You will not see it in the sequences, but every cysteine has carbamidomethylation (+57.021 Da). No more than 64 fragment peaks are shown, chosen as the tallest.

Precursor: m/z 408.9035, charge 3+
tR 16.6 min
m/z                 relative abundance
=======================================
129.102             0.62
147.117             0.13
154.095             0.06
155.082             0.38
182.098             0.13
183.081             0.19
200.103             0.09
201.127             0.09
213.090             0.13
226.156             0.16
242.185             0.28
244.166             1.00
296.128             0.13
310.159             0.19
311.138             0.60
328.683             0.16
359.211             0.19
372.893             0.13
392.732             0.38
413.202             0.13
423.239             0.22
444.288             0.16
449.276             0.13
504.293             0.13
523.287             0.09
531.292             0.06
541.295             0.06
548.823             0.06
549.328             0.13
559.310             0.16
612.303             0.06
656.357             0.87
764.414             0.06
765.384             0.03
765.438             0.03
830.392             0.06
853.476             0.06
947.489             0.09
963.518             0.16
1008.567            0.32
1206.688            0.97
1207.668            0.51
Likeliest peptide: QAQLKPDTVPK (almost certain)
PTMs: none; Molecular formula: C54H93N15O17; Error: +1.0 ppm; Explained intensity: 60%; Backbone bonds with an ion: 8 of 10; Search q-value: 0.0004; Source protein: Cyanate hydratase (LOC101493097, A0A1S2Y2Y0); Protein positions: 44-54; Residues the ladder does not order: T8-V9, P10-K11
Assigned peaks: 129.10 [y1-H2O], 200.10 [b2], 226.16 [y2-H2O], 242.19 [int LK], 244.17 [y2], 311.14 [b3-NH3], 328.68 [y6^2+], 392.73 [y7^2+], 413.20 [int PDTV], 423.24 [b4-H2O], 444.29 [y4], 449.28 [y8^2+], 504.29 [y9-H2O^2+], 531.29 [b10-NH3^2+], 541.30 [y5-H2O], 548.82 [y10^2+], 559.31 [y5], 656.36 [y6], 963.52 [b9-H2O], 1008.57 [y9-NH3]

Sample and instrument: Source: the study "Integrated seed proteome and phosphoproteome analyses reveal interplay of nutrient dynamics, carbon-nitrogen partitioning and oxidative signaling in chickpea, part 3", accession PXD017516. Sample from Cicer arietinum. Peptides were produced with trypsin as the protease. Spectra from TripleTOF 6600.